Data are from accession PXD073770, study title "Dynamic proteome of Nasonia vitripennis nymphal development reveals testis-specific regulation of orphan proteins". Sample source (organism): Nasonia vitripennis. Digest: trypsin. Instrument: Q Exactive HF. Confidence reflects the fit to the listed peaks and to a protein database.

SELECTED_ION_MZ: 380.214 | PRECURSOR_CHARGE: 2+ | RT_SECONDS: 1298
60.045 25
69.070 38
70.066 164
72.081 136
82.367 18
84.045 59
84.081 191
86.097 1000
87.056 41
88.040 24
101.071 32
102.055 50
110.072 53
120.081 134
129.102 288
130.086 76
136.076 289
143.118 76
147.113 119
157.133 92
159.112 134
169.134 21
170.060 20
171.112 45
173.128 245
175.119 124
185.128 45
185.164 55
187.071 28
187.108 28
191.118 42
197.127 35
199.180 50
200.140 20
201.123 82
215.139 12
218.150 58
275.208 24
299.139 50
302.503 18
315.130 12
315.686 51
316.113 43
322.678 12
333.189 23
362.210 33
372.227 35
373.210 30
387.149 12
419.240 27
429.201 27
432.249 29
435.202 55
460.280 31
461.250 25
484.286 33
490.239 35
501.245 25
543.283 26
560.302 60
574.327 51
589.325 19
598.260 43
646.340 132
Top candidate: LGEELAK
Probability: 0.65
Other possibilities: IGEEIAK (prob. 0.35)
Fragment annotation, assuming the first: {"84.045": "Imm-E-H2O", "84.081": "Imm-K-NH3", "86.097": "Imm-L/I", "102.055": "Imm-E", "129.102": "y1-H2O", "130.086": "y1-NH3", "143.118": "a2", "147.113": "y1", "171.112": "b2", "200.140": "y2-H2O", "201.123": "y2-NH3", "218.150": "y2", "316.113": "internal GEE", "429.201": "b4", "460.280": "y4", "589.325": "y5", "646.340": "y6"}